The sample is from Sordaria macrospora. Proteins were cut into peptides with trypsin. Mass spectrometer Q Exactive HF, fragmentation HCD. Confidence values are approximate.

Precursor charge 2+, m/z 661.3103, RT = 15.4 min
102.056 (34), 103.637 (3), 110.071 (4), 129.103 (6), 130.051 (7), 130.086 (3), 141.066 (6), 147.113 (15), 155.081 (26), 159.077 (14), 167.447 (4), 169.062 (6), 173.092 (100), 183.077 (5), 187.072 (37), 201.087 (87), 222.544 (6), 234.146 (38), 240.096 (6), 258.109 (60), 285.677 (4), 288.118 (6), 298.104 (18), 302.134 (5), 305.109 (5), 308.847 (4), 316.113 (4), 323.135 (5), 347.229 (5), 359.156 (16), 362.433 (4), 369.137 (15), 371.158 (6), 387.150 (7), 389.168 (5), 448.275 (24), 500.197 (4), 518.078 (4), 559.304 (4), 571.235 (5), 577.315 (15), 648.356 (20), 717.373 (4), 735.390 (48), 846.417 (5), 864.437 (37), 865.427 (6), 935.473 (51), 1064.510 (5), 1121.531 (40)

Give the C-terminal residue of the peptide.
K, that is, lysine.

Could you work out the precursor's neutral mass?
1320.606 Da, found by subtracting 1.00728 from the m/z and multiplying the difference by 2.

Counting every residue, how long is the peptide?
13 residues in total.

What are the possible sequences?
AEGEAESAETISK (secure)

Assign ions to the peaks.
147.11: y1
234.15: y2
347.23: y3
448.28: y4
577.32: y5
648.36: y6
735.39: y7
864.44: y8
935.47: y9
1064.51: y10
1121.53: y11
201.09: b2
258.11: b3
387.15: b4
129.10: y1-18
130.09: y1-17
559.30: y5-18
717.37: y7-18
846.42: y8-18
183.08: b2-18
240.10: b3-18
369.14: b4-18
173.09: a2
359.16: a4
141.07: int SA-18
159.08: int SA
169.06: int EG-18
187.07: int EG
288.12: int AES
298.10: int EGE-18
302.13: int AET
316.11: int EGE
389.17: int SAET
102.06: immonium E

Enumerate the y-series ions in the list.
y1, y2, y3, y4, y5, y6, y7, y8, y9, y10 and y11.

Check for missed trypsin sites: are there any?
No missed sites.

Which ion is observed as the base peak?
Ion a2 is the peak at m/z 173.092: the first 2 residues (AE), charge 1+, minus CO.